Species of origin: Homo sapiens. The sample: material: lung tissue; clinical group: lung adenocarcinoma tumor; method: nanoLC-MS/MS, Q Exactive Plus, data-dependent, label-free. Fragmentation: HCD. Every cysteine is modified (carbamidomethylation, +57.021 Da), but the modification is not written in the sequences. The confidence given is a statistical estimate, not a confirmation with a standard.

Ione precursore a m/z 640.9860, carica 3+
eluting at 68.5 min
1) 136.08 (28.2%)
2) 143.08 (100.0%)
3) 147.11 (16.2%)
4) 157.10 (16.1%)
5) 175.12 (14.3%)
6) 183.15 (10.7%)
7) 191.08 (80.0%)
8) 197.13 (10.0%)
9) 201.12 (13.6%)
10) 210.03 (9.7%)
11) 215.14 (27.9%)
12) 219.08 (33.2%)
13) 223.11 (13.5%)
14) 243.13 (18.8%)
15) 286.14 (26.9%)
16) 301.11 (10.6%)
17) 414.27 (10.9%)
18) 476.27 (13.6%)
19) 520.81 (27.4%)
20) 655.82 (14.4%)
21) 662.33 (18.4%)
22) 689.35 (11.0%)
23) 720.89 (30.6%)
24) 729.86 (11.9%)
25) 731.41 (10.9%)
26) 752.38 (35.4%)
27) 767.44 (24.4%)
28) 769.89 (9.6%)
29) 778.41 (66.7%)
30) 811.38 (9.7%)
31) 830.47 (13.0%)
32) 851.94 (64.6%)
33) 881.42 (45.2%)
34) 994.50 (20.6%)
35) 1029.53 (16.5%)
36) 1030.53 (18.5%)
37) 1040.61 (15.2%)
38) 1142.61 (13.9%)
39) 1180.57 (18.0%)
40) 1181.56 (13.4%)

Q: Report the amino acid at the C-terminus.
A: Lysine, i.e. K.

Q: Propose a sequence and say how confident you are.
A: SMFN[+0.9840]GQLLFDRPMHVK
Est. probability: 98%
Could also be: nothing close

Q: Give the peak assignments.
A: y1 147.11 | y6 767.44 | y8 1029.53 | y9 1142.61 | y12(2+) 720.89 | y13(2+) 778.41 | y14(2+) 851.94 | b2 219.08 | b11(2+) 655.82 | y13-NH3(2+) 769.89 | a2 191.08 | int. N[+0.9840]GQ 301.11 | y8 13C 1030.53

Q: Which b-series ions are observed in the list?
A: b2 and b11.

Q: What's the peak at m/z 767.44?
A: mz=767.44; ion=y6; description=the last 6 residues (RPMHVK), charge 1+

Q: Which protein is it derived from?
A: Heterogeneous nuclear ribonucleoprotein M (HNRNPM, P52272), residues 262 to 277.